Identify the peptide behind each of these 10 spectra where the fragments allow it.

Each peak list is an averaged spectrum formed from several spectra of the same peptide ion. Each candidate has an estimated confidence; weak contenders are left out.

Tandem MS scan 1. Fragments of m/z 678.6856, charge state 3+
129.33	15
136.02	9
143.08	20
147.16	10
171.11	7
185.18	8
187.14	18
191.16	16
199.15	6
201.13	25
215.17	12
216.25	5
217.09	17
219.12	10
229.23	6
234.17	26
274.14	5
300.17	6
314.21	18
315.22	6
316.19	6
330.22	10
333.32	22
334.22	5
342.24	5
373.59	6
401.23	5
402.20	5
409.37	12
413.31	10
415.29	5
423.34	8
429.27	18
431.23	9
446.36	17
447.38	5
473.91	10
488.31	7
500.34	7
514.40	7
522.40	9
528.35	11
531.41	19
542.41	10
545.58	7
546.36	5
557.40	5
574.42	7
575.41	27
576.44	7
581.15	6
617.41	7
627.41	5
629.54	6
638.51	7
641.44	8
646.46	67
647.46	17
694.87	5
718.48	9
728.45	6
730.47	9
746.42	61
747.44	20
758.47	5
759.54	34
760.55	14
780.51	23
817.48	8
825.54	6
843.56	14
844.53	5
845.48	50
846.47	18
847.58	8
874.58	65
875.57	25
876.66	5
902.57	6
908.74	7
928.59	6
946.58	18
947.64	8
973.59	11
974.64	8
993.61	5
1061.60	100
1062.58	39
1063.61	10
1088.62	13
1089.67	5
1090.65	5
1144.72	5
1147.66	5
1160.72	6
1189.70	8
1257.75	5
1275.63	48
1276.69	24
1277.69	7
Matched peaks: 147.16 (y1 +K) | 234.17 (y2 +S) | 333.32 (y3 +V) | 446.36 (y4 +I) | 575.41 (y5 +E) | 646.46 (y6 +A) | 759.54 (y7 +I) | 874.58 (y8 +D) | 973.59 (y9 +V) | 1088.62 (y10 +D) | 1189.70 (y11 +T) | 908.74 (y16 2+) | 219.12 (b2 +SM) | 488.31 (b4 +LR) | 617.41 (b5 +E) | 746.42 (b6 +E) | 845.48 (b7 +V) | 423.34 (b7 2+) | 946.58 (b8 +T) | 473.91 (b8 2+) | 1061.60 (b9 +D) | 531.41 (b9 2+) | 1160.72 (b10 +V) | 1275.63 (b11 +D) | 638.51 (b11 2+) | 694.87 (b12 2+ +I) | 730.47 (b13 2+ +A) | 557.40 (y5-H2O) | 201.13 (b2-H2O) | 314.21 (b3-H2O) | 728.45 (b6-H2O) | 928.59 (b8-H2O) | 522.40 (b9-H2O 2+) | 191.16 (a2) | 718.48 (a6) | 817.48 (a7) | 447.38 (y4 iso1) | 576.44 (y5 iso1) | 647.46 (y6 iso1) | 747.44 (b6 iso1) | 760.55 (y7 iso1) | 846.47 (b7 iso1) | 875.57 (y8 iso1) | 947.64 (b8 iso1) | 974.64 (y9 iso1) | 1062.58 (b9 iso1) | 1089.67 (y10 iso1) | 1276.69 (b11 iso1)
Putative peptide: SMLREEVTDVDIAEIVSK - 99%
Modified residues: none | Calculated mass: 2033.0351 Da | Bonds covered: 15 of 17

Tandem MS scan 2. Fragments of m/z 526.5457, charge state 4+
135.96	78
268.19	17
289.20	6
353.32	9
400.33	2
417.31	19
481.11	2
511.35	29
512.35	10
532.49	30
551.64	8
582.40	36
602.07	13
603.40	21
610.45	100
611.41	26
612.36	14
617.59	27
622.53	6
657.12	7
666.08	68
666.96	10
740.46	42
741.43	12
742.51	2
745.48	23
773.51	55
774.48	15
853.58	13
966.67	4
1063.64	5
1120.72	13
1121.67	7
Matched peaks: 417.31 (y4) | 603.40 (y6 +AD) | 740.46 (y7 +H) | 853.58 (y8 +I) | 966.67 (y9 +L) | 1063.64 (y10 +P) | 1120.72 (y11 +G) | 617.59 (y12 2+ +I) | 666.08 (y13 2+ +P) | 511.35 (b4) | 610.45 (b5 +V) | 773.51 (b6 +Y) | 400.33 (y4-NH3) | 657.12 (y13-H2O 2+) | 745.48 (a6) | 532.49 (y10 2+ or y5) | 582.40 (b16 3+ or a5) | 512.35 (b4 iso1) | 611.41 (b5 iso1) | 741.43 (y7 iso1) | 774.48 (b6 iso1) | 1121.67 (y11 iso1)
Putative peptide: RWPAVYPIGPLIHADGGRK - 99%
Modified residues: none | Calculated mass: 2102.1538 Da | Bonds covered: 11 of 18

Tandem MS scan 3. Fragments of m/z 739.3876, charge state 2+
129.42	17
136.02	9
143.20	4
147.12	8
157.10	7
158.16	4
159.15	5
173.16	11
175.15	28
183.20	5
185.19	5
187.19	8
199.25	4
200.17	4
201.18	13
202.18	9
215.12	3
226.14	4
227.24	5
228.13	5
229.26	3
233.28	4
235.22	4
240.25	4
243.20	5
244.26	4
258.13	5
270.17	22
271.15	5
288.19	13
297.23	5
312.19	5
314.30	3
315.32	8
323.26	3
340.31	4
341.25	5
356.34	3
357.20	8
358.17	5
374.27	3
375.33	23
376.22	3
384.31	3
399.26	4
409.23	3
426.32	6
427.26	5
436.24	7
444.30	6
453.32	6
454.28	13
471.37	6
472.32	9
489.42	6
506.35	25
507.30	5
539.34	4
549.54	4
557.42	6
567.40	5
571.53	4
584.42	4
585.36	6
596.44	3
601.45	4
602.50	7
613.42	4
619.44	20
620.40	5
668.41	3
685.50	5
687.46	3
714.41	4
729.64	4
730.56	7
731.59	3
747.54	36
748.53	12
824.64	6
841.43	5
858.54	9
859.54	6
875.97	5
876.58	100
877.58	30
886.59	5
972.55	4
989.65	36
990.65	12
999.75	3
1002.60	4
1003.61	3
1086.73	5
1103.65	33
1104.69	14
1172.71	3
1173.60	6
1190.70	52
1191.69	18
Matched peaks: 506.35 (y4) | 619.44 (y5 +I) | 747.54 (y6 +Q) | 876.58 (y7 +E) | 989.65 (y8 +I) | 1103.65 (y9 +N) | 1190.70 (y10 +S) | 601.45 (y5-H2O) | 858.54 (y7-H2O) | 270.17 (b3-H2O) | 471.37 (b5-H2O) | 472.32 (b5-NH3) | 584.42 (b6-H2O) | 585.36 (b6-NH3) | 714.41 (b7-NH3) | 841.43 (b8-H2O) | 147.12 (a2) | 175.15 (b2 or y1) | 288.19 (b3 or y2) | 375.33 (y3 or b4) | 507.30 (y4 iso1) | 620.40 (y5 iso1) | 748.53 (y6 iso1) | 877.58 (y7 iso1) | 990.65 (y8 iso1) | 1104.69 (y9 iso1) | 1191.69 (y10 iso1)
Putative peptide: SSLSNIEQIMSLR - 99%
Modified residues: none | Calculated mass: 1476.7606 Da | Bonds covered: 7 of 12

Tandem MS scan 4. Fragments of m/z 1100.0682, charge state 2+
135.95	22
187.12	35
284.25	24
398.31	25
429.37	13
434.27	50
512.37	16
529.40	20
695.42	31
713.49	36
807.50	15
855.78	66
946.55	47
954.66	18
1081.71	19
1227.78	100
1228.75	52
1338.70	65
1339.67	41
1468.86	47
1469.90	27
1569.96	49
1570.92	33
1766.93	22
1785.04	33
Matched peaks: 434.27 (y4) | 946.55 (y8) | 1227.78 (y11 +LPA) | 1468.86 (y13 +LQ) | 1569.96 (y14 +T) | 1785.04 (y17 +GGT) | 529.40 (b6) | 855.78 (y16-H2O 2+) | 1766.93 (y17-H2O) | 398.31 (b4-NH3) | 512.37 (b6-NH3) | 713.49 (b8-H2O) | 954.66 (b10-H2O) | 1228.75 (y11 iso1) | 1469.90 (y13 iso1) | 1570.92 (y14 iso1)
Putative peptide: SIDVGGTTLQLPAHVFETGEK - 90%
Modified residues: none | Calculated mass: 2198.1219 Da | Bonds covered: 7 of 20

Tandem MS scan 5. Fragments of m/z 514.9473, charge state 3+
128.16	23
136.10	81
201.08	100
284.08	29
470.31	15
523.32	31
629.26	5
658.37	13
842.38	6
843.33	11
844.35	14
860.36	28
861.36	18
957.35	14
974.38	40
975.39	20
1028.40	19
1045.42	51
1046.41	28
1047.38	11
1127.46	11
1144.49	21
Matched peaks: 284.08 (y2 +HK) | 860.36 (y7) | 974.38 (y8 +N) | 1045.42 (y9 +A) | 523.32 (y9 2+) | 1144.49 (y10 +V) | 201.08 (b2 +TV) | 842.38 (y7-H2O) | 843.33 (y7-NH3) | 957.35 (y8-NH3) | 1028.40 (y9-NH3) | 470.31 (a5) | 1127.46 (y10-NH3 or b11-H2O) | 136.10 (imm(Y)) | 861.36 (y7 iso1) | 975.39 (y8 iso1) | 1046.41 (y9 iso1)
Putative peptide: TVVVVANGEIYNHK - 90%
Modified residues: none | Calculated mass: 1541.8202 Da | Bonds covered: 6 of 13

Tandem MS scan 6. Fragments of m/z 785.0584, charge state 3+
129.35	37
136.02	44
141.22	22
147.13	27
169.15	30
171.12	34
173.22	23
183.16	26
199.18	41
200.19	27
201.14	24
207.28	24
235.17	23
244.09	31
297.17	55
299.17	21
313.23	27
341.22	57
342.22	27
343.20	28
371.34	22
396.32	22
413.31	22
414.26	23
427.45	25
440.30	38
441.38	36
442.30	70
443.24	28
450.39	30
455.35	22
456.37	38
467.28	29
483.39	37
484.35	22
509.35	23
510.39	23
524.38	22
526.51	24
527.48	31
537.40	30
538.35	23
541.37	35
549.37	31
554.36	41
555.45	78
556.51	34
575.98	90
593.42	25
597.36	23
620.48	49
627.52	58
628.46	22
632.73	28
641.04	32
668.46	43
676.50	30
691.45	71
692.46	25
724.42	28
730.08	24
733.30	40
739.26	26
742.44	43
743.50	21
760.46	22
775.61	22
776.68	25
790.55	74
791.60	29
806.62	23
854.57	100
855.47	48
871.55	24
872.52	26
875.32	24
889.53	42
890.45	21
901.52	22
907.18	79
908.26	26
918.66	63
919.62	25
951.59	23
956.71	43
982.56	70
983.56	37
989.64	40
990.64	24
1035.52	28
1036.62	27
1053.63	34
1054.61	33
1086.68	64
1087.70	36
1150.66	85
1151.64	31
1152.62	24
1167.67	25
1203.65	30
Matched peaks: 147.13 (y1 +K) | 450.39 (y3 +M[Oxidation]R) | 549.37 (y4 +V) | 620.48 (y5 +A) | 691.45 (y6 +A) | 854.57 (y7 +Y) | 982.56 (y8 +Q) | 1053.63 (y9 +A) | 527.48 (y9 2+) | 1150.66 (y10 +P) | 575.98 (y10 2+) | 676.50 (y12 2+ +SN) | 733.30 (y13 2+ +L) | 806.62 (y14 2+ +F) | 907.18 (y16 2+ +NS) | 956.71 (y17 2+ +V) | 199.18 (b2 +TP) | 313.23 (b3 +N) | 442.30 (b4 +E) | 541.37 (b5 +V) | 742.44 (b7 +NS) | 889.53 (b8 +F) | 1203.65 (b11 +LSN) | 871.55 (b8-H2O) | 872.52 (b8-NH3) | 593.42 (b11-H2O 2+) | 171.12 (a2) | 414.26 (a4) | 136.02 (imm(Y)) | 443.24 (b4 iso1) | 692.46 (y6 iso1) | 743.50 (b7 iso1) | 855.47 (y7 iso1) | 890.45 (b8 iso1) | 983.56 (y8 iso1) | 1151.64 (y10 iso1)
Putative peptide: TPNEVNSFLSNPAQYAAVM[Oxidation]RK - 98%
Modified residues: oxidation on M19 | Calculated mass: 2352.1532 Da | Bonds covered: 16 of 20

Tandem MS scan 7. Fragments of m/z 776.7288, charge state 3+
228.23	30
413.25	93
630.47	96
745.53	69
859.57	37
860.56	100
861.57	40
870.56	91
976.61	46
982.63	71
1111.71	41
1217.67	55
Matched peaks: 630.47 (y6) | 745.53 (y7 +D) | 859.57 (y8 +N) | 1217.67 (y11 +N[Deamidated]QD) | 860.56 (y15 2+) | 413.25 (b4) | 982.63 (b9) | 1111.71 (b10 +E) | 228.23 (y2-H2O) | 976.61 (b18-H2O 2+)
Putative peptide: SSTHVPLFIEN[Deamidated]QDNDIGTIVK - 35%; SSTHVPLFIENQDN[Deamidated]DIGTIVK - 30%; SSTHVPLFIENQ[Deamidated]DNDIGTIVK - 25%

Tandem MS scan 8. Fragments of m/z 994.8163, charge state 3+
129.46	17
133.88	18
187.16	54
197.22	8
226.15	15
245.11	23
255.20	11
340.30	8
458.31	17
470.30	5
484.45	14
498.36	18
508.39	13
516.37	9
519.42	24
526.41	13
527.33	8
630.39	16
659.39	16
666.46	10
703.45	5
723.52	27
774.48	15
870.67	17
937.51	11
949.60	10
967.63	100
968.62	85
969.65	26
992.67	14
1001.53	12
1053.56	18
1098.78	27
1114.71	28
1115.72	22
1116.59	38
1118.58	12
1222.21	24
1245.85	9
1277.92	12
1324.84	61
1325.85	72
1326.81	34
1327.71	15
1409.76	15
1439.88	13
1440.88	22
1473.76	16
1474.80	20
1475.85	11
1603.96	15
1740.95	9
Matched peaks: 519.42 (y5) | 666.46 (y6 +F) | 723.52 (y7 +G) | 967.63 (y9 +PF) | 484.45 (y9 2+) | 1114.71 (y10 +F) | 1324.84 (y12 +PL) | 1439.88 (y13 +D) | 1098.78 (y20 2+) | 187.16 (b2 +SV) | 949.60 (y9-H2O) | 526.41 (b5-NH3) | 1409.76 (b26-H2O 2+) | 870.67 (y8 or y15 2+) | 1115.72 (y10 iso1)
Putative peptide: SVDQLPM[Oxidation]NVGDAHYDPLFPFGFGLTTK - 90%
Modified residues: oxidation on M7 | Calculated mass: 2981.4269 Da | Bonds covered: 9 of 26

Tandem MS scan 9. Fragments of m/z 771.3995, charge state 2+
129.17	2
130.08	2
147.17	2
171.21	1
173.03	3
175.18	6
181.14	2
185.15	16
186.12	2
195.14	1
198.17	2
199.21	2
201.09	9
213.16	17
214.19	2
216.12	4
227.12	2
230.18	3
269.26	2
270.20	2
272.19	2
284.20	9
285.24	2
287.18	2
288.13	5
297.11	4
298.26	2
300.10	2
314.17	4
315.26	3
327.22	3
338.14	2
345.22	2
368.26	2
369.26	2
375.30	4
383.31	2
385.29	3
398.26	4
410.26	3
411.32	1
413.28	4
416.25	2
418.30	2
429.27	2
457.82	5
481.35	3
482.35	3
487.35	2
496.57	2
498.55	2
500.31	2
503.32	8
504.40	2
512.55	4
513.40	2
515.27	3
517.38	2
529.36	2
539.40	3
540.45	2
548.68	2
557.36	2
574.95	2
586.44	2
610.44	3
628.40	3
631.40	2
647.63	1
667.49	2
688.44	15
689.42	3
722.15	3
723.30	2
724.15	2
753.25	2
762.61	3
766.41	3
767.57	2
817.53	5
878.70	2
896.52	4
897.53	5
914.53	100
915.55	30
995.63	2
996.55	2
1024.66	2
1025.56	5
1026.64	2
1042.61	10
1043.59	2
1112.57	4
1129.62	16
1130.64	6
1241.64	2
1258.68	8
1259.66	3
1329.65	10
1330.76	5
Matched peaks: 175.18 (y1 +R) | 375.30 (y3 +TV) | 503.32 (y5 +GA) | 631.40 (y6 +Q) | 688.44 (y7 +G) | 817.53 (y8 +E) | 914.53 (y9 +P) | 457.82 (y9 2+) | 1042.61 (y10 +Q) | 1129.62 (y11 +S) | 1258.68 (y12 +E) | 1329.65 (y13 +A) | 213.16 (b2 +VL) | 284.20 (b3 +A) | 413.28 (b4 +E) | 628.40 (b6 +SQ) | 896.52 (y9-H2O) | 897.53 (y9-NH3) | 1025.56 (y10-NH3) | 1112.57 (y11-NH3) | 482.35 (b5-H2O) | 610.44 (b6-H2O) | 185.15 (a2) | 385.29 (a4) | 762.61 (parent-H2O 2+) | 504.40 (y5 iso1) | 689.42 (y7 iso1) | 915.55 (y9 iso1) | 1026.64 (y10-NH3 iso1) | 1043.59 (y10 iso1) | 1130.64 (y11 iso1) | 1259.66 (y12 iso1) | 1330.76 (y13 iso1)
Putative peptide: VLAESQPEGQGATVR - 99%
Modified residues: none | Calculated mass: 1540.7845 Da | Bonds covered: 11 of 14

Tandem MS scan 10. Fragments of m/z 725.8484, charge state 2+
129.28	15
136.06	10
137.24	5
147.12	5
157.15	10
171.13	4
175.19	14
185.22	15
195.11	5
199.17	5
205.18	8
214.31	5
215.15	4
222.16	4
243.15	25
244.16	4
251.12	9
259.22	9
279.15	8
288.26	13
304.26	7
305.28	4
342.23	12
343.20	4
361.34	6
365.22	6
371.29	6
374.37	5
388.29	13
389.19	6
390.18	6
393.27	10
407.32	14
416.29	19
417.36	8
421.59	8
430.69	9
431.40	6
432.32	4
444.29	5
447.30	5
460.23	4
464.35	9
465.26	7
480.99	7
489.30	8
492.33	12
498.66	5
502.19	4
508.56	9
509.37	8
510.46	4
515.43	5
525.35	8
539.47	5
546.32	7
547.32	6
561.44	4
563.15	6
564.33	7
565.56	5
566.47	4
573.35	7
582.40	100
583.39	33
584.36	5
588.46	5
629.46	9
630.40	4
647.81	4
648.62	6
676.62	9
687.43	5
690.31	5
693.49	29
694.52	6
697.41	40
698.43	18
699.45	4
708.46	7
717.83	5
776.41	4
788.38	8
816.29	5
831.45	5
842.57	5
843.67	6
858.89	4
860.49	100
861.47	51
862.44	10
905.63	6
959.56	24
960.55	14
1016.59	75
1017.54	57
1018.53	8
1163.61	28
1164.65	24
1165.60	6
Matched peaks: 175.19 (y1 +R) | 388.29 (y4 +GGV) | 525.35 (y5 +H) | 582.40 (y6 +G) | 697.41 (y7 +D) | 860.49 (y8 +Y) | 959.56 (y9 +V) | 1016.59 (y10 +G) | 1163.61 (y11 +F) | 676.62 (y13 2+ +GM) | 157.15 (b2 +VG) | 288.26 (b3 +M) | 492.33 (b5 +FG) | 371.29 (y4-NH3) | 842.57 (y8-H2O) | 573.35 (b6-H2O) | 129.28 (a2) | 407.32 (a4) | 464.35 (a5) | 136.06 (imm(Y)) | 583.39 (y6 iso1) | 698.43 (y7 iso1) | 861.47 (y8 iso1) | 960.55 (y9 iso1) | 1017.54 (y10 iso1) | 1164.65 (y11 iso1)
Putative peptide: VGMFGVYDGHGGVR - 99%
Modified residues: none | Calculated mass: 1449.6823 Da | Bonds covered: 11 of 13

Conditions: Origin (species): Zea mays. Fragmentation mode: HCD. Fragment tolerance: 0.5 m/z.